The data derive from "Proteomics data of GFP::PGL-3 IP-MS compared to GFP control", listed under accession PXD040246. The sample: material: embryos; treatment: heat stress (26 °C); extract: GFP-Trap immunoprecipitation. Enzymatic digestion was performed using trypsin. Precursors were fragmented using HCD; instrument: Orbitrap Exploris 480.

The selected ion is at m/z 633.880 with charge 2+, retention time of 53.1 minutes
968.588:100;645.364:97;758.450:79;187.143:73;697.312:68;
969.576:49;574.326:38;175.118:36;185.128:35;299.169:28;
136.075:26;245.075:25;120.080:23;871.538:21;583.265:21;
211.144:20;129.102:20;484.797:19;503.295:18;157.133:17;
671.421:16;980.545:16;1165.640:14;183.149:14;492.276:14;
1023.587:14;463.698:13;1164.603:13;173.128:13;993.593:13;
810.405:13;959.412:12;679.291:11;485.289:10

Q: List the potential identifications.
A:
* LANPLLAAAGLSR: 0.99

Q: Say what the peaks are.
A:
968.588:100 y10;645.364:97 y7;758.450:79 y8;187.143:73 ?;697.312:68 ?;
969.576:49 ?;574.326:38 y6;175.118:36 y1;185.128:35 b2;299.169:28 b3;
136.075:26 ?;245.075:25 ?;120.080:23 ?;871.538:21 y9;583.265:21 ?;
211.144:20 int. PL;129.102:20 ?;484.797:19 y10(2+);503.295:18 y5;157.133:17 a2;
671.421:16 ?;980.545:16 ?;1165.640:14 ?;183.149:14 int. PL-28;492.276:14 b5-17;
1023.587:14 ?;463.698:13 ?;1164.603:13 ?;173.128:13 ?;993.593:13 ?;
810.405:13 ?;959.412:12 ?;679.291:11 ?;485.289:10 y5-18

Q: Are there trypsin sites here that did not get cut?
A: There are none.

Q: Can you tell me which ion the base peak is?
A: The peak at m/z 968.588 belongs to y10, i.e. the last 10 residues (PLLAAAGLSR), charge 1+.

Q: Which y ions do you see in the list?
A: y1, y5, y6, y7, y8, y9 and y10.

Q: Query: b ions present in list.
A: b2 and b3.